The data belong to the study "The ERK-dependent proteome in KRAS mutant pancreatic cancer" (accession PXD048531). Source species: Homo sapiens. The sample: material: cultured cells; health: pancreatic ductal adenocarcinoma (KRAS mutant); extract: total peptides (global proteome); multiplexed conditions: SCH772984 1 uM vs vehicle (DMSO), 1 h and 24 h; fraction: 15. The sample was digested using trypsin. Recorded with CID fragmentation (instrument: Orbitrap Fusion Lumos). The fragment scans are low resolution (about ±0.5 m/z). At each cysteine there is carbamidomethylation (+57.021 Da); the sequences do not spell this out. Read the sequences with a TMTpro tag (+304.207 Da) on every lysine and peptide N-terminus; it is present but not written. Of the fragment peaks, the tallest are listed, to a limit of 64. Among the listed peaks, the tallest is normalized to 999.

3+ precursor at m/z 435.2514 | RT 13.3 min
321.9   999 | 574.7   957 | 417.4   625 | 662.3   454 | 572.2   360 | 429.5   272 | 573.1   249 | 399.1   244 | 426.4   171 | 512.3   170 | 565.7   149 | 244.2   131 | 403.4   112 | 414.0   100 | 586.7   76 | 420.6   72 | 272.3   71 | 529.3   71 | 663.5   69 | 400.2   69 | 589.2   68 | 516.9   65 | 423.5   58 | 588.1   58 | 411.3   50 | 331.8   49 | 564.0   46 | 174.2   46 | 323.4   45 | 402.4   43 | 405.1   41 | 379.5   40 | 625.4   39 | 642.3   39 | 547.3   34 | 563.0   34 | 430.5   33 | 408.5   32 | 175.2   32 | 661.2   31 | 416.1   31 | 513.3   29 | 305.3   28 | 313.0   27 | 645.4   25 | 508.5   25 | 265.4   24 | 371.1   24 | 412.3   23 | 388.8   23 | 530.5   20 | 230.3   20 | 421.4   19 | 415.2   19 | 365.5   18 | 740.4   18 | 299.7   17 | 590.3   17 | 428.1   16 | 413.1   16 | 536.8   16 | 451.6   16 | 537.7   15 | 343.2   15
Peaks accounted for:
  272.3 y2 +PR
  642.3 y5 +LTR
  321.9 y5++
  547.3 b2 +QN
  662.3 b3 +D
  565.7 b7++
  512.3 y4-NH3
  429.5 p-H2O+++
  513.3 y4-NH3 isotope
  663.5 b3 isotope
Proposed peptide: QNDLTRPR
How sure: 0.99
Chemical formula: C48[13C]7H95N17[15N]2O17
Theoretical neutral mass: 1302.7329 Da
Error: -0.4 ppm
Bond coverage: 4 of 7
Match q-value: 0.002
From protein: AFG1-like ATPase (AFG1L, Q8WV93)
Protein positions: 318-325
Stretches of unproven order: Q1-N2, L4-R6